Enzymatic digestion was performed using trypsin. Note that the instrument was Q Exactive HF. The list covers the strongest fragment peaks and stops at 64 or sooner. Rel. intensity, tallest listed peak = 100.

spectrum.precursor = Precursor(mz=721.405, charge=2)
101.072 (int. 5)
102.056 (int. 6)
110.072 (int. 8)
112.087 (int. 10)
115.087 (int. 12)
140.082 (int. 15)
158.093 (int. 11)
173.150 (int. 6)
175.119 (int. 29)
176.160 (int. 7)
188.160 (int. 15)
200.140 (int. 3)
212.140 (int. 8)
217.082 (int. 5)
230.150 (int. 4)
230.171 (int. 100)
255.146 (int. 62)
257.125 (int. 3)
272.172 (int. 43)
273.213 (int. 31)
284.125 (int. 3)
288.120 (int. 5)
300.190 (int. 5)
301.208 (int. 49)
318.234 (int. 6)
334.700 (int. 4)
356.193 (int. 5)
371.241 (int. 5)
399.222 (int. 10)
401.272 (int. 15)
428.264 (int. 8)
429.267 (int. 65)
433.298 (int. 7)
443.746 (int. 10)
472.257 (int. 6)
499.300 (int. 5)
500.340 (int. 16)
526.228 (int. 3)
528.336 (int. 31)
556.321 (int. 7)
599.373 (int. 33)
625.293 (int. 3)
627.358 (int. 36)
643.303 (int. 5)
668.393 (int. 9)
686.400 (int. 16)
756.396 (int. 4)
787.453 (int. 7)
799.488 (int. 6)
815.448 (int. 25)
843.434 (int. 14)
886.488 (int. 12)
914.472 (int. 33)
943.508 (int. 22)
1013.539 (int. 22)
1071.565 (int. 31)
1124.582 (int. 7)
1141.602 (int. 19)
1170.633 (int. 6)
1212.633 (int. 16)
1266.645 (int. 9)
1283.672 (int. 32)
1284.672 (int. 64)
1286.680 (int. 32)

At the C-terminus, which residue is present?
Arginine, i.e. R.

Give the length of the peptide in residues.
13 residues long.

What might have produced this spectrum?
(tmt)-AQVASEAGAGVPR (confident)

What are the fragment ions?
175.12 is y1 | 272.17 is y2 | 371.24 is y3 | 428.26 is y4 | 499.30 is y5 | 556.32 is y6 | 627.36 is y7 | 756.40 is y8 | 843.43 is y9 | 914.47 is y10 | 1013.54 is y11 | 1141.60 is y12 | 301.21 is b1 | 429.27 is b2 | 528.34 is b3 | 599.37 is b4 | 686.40 is b5 | 815.45 is b6 | 886.49 is b7 | 943.51 is b8 | 1071.57 is b10 | 1170.63 is b11 | 158.09 is y1-NH3 | 255.15 is y2-NH3 | 1124.58 is y12-NH3 | 668.39 is b5-H2O | 273.21 is a1 | 401.27 is a2 | 500.34 is a3 | 787.45 is a6 | 217.08 is internal SE | 257.13 is internal AGAG | 288.12 is internal ASE | 101.07 is immonium Q | 102.06 is immonium E | 112.09 is immonium R-NH3 | 230.17 is intact tag

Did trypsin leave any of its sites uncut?
No, none.

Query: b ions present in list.
b1, b2, b3, b4, b5, b6, b7, b8, b10 and b11.

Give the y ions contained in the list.
y1, y2, y3, y4, y5, y6, y7, y8, y9, y10, y11 and y12.

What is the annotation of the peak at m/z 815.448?
Peak at m/z 815.448, assigned b6: the first 6 residues (AQVASE), charge 1+.